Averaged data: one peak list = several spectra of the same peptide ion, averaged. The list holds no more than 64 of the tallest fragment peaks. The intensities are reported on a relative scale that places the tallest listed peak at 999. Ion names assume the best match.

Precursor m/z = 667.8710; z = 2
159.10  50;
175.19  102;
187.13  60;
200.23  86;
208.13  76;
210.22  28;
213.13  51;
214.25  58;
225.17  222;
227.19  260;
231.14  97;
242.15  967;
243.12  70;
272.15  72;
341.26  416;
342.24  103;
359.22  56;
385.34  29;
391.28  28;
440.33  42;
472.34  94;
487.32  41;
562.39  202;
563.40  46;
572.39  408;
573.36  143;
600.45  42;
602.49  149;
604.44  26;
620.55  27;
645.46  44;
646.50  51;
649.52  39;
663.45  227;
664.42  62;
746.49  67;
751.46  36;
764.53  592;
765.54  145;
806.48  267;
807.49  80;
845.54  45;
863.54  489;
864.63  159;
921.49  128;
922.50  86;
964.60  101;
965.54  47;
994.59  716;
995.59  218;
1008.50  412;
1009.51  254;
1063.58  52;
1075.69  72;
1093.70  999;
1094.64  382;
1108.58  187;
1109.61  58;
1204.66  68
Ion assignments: y6 = 562.39; y7 = 663.45; y8 = 764.53; y9 = 863.54; y10 = 994.59; y11 = 1093.70; b2 = 242.15; b3 = 341.26; b4 = 472.34; y5-H2O = 487.32; y7-H2O = 645.46; y7-NH3 = 646.50; y8-H2O = 746.49; y9-H2O = 845.54; y12-NH3 = 1204.66; y12-H2O^2 = 602.49; b2-NH3 = 225.17; a2 = 214.25; y6 M+1 = 563.40; y7 M+1 = 664.42; y8 M+1 = 765.54; y9 M+1 = 864.63; y10 M+1 = 995.59; y11 M+1 = 1094.64
Assignment: IQVMVTTGGTSLK (confidence 99%)
PTMs: none
Chemical formula: C57H103N15O19S
Calculated mass: 1333.7275 Da

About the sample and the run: The sample is from Zea mays. Precursor fragmentation: HCD. Fragments were measured at unit resolution, so match them within 0.5 m/z.